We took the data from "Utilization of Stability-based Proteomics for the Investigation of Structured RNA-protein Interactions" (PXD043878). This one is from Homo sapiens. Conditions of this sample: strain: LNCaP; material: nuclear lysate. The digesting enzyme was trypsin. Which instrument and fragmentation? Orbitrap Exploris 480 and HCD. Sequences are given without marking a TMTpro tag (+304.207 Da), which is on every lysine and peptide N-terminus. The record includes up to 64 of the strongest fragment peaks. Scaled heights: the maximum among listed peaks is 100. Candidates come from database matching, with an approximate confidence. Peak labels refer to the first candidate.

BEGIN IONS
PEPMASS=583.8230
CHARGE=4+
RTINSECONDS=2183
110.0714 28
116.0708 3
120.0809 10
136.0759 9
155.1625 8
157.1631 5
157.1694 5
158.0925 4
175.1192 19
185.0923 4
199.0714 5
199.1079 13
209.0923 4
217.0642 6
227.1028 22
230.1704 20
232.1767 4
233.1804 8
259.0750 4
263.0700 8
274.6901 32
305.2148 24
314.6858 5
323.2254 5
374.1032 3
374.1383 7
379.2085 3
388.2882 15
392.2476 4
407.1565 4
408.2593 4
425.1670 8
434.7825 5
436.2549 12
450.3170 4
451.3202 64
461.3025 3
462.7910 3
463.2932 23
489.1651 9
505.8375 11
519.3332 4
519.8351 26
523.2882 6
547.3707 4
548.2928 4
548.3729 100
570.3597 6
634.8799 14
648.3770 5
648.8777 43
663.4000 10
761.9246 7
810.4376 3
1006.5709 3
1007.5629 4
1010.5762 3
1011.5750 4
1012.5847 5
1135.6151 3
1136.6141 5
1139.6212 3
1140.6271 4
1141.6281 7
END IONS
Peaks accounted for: {"199.1079": "EP-CO internal", "209.0923": "EP-H2O internal", "227.1028": "EP internal", "263.0700": "M(ox)D internal", "274.6901": "y2 2+", "305.2148": "whole tag", "374.1383": "PEM(ox) internal", "408.2593": "a1", "434.7825": "b2 2+", "436.2549": "b1", "451.3202": "y1", "463.2932": "b3 2+", "489.1651": "PEM(ox)D internal", "519.8351": "b4 2+", "548.3729": "y2", "648.8777": "b6 2+", "663.4000": "y3", "761.9246": "b8 2+", "810.4376": "y4"}
First choice: MKGLEEPEM(ox)DPK (prob. 99%)
Matched intensity: 59%; Cleavages seen: 9 of 11; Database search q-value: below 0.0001; Protein's organism: Homo sapiens; Precursor neutral mass: 2331.263 Da; Order not shown by the fragments: P7-E8